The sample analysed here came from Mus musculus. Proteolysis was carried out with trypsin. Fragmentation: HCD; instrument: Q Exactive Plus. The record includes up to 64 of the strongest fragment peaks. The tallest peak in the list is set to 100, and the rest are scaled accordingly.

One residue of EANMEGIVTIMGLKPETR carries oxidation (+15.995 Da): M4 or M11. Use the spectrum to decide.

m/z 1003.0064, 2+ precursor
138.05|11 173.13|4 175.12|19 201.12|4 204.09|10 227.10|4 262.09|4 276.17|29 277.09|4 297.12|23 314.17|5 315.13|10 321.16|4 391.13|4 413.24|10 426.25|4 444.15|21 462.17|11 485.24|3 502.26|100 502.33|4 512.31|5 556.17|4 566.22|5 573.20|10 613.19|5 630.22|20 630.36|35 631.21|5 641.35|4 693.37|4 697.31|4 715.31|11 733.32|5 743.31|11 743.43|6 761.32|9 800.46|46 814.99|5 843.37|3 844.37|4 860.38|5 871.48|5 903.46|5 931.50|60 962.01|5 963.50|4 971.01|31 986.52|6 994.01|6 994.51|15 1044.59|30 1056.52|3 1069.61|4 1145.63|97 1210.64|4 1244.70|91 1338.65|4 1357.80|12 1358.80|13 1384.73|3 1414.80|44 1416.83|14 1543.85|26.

EANM[Oxidation]EGIVTIMGLKPETR, modified at M4. y8 at 931.50, y10 at 1145.63 and y11 at 1244.70 can be explained by M4 but not by M11.

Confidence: 99%
Annotation:
  173.13 internal VT-CO
  175.12 y1
  201.12 internal VT
  227.10 internal PE
  262.09 internal NM[Oxidation]
  276.17 y2
  277.09 internal M[Oxidation]E
  297.12 b3-H2O
  315.13 b3
  391.13 internal NM[Oxidation]E
  444.15 b4-H2O
  462.17 b4
  485.24 y4-NH3
  502.26 y4
  573.20 b5-H2O
  630.22 b6-H2O
  630.36 y5
  631.21 b6-NH3
  697.31 b7-CH4SO
  733.32 a7
  743.31 b7-H2O
  743.43 y6
  761.32 b7
  800.46 y7
  860.38 b8
  931.50 y8
  971.01 precursor-CH4SO++
  994.01 precursor-H2O++
  994.51 precursor-NH3++
  1044.59 y9
  1056.52 b10-H2O
  1145.63 y10
  1244.70 y11
  1357.80 y12
  1358.80 y12 M+1
  1414.80 y13
  1543.85 y14